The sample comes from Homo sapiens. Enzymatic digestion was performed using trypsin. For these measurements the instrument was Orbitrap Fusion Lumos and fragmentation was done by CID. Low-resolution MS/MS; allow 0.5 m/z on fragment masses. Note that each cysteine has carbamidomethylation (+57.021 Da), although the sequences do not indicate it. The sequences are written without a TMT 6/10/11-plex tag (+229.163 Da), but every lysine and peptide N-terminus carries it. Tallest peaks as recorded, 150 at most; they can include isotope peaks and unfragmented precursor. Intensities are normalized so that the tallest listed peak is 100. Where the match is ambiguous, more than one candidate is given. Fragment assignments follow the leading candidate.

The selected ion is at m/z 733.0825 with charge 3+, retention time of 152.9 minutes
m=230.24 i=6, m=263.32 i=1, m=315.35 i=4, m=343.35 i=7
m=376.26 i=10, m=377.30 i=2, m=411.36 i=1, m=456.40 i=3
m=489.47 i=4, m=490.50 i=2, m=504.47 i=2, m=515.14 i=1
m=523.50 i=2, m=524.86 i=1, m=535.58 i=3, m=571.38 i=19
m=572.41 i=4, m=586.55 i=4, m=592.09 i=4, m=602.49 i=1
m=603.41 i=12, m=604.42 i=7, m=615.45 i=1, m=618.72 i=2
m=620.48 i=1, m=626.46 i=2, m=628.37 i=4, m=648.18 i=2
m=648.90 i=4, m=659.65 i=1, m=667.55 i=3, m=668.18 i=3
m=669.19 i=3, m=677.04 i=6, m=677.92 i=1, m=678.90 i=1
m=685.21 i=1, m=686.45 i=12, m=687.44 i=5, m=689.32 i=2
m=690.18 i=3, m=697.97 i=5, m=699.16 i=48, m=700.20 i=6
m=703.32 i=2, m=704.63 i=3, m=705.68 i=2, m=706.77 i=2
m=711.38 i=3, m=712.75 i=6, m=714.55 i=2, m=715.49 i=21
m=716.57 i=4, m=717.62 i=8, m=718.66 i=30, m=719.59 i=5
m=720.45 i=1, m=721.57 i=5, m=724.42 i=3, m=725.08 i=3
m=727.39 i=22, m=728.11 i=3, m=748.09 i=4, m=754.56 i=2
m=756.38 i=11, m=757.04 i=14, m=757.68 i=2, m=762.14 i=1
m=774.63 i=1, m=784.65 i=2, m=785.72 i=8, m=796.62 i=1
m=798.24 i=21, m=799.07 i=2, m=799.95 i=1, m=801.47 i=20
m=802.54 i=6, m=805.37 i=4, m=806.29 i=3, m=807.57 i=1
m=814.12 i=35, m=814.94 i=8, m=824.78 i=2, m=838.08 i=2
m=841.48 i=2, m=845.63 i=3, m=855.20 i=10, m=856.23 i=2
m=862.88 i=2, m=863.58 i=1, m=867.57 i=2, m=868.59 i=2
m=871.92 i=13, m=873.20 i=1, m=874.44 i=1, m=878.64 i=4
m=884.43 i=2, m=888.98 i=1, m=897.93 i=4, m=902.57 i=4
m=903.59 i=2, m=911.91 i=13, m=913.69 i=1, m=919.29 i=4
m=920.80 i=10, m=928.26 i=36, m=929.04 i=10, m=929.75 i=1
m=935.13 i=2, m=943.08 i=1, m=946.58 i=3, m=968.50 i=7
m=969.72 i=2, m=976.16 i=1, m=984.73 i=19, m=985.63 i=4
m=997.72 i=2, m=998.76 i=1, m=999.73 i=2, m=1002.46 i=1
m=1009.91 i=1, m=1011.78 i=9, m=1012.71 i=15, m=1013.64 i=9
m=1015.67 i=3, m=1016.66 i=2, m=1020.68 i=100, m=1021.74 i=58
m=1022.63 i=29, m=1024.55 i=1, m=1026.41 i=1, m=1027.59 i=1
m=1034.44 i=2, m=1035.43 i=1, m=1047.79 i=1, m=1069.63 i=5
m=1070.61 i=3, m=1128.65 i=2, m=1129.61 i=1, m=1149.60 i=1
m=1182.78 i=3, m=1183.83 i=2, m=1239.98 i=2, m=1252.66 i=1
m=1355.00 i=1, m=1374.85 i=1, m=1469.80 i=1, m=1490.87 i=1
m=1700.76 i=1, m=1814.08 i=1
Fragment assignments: 376.26 y1+ +K, 489.47 y2+ +L, 603.41 y3+ +N, 968.50 y6+ +TLE(+21.98), 1069.63 y7+ +T, 1182.78 y8+ +I, 592.09 y8++, 699.16 y10++ +TI, 756.38 y11++ +D, 814.12 y12++ +D, 871.92 y13++ +D, 928.26 y14++ +L, 343.35 b1+ +I, 456.40 b2+ +L, 571.38 b3+ +D, 686.45 b4+ +D, 801.47 b5+ +D, 1015.67 b7+ +TI, 798.24 b12++, 855.20 b13++ +N, 911.91 b14++ +L, 315.35 a1+, 727.39 p-H2O+++, 377.30 y1+ 13C, 490.50 y2+ 13C, 572.41 b3+ 13C, 687.44 b4+ 13C, 802.54 b5+ 13C, 1016.66 b7+ 13C, 1070.61 y7+ 13C, 1183.83 y8+ 13C
Ranked matches:
1. ILDDDTIITTLENLK with a sodium ion in place of a proton (+21.982 Da) (unlocalised) (90%)
Source protein: Cytoplasmic dynein 1 heavy chain 1 (DYNC1H1, Q14204); Location: 3760-3774